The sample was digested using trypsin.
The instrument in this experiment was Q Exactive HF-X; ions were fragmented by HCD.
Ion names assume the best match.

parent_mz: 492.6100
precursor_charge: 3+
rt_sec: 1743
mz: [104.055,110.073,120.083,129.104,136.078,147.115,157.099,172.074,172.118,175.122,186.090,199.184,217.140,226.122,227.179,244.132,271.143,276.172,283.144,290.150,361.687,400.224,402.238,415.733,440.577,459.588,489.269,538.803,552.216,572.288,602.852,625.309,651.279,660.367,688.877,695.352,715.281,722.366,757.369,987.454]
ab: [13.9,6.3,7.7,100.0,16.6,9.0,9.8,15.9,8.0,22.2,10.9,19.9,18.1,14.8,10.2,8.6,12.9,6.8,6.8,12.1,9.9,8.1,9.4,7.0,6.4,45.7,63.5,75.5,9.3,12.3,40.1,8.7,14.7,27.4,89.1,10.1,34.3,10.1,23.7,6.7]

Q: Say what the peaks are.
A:
- a2, 129.104
- y12 2+, 688.877
- y9 2+, 538.803
- y8 2+, 489.269
- y12 3+, 459.588
- y10 2+, 602.852
- y11 2+, 660.367
- y1, 175.122
- b2, 157.099
- y10 3+, 402.238
- a3, 244.132
- b4, 400.224
- immonium F, 120.083
- y7 2+, 415.733
- y2, 276.172
- y11 3+, 440.577

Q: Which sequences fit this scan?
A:
* VGDKVFARPETTR (0.99)